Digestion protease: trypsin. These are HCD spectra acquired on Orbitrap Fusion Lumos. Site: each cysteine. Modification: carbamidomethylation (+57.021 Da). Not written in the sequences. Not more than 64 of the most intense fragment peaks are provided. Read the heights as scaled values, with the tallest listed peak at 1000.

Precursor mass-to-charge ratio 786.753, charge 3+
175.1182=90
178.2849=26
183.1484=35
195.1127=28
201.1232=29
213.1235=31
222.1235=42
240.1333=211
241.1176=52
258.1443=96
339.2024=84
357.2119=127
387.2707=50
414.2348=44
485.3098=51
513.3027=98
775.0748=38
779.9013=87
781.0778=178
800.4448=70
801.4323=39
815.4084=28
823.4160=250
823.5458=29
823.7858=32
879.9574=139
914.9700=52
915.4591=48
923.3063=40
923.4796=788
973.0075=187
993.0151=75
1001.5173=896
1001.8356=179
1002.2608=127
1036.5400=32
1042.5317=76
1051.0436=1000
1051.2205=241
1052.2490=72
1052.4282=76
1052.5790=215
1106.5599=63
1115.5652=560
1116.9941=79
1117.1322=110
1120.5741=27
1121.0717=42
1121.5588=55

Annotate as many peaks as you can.
y1 at 175.1182; y3 at 387.2707; y14^2 at 823.4160; y15^2 at 879.9574; y16^2 at 923.4796; y17^2 at 973.0075; y18^2 at 1001.5173; y19^2 at 1051.0436; y20^2 at 1115.5652; b2 at 258.1443; b3 at 357.2119; b4 at 414.2348; b5 at 513.3027; b8 at 800.4448; b15^2 at 779.9013; y19-NH3^2 at 1042.5317; y20-H2O^2 at 1106.5599; b2-H2O at 240.1333; b2-NH3 at 241.1176; b3-H2O at 339.2024; a5 at 485.3098; precursor-NH3^3 at 781.0778; internal SI at 201.1232

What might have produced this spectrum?
#1 KEVGVSISGSTVREEHFEVLR (0.99)

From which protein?
Titin (Ttn, A2ASS6), residues 903 to 923.

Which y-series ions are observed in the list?
y1, y3, y14, y15, y16, y17, y18, y19 and y20.

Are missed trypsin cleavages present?
Cleavage did not occur after K1 and R13; the total is 2.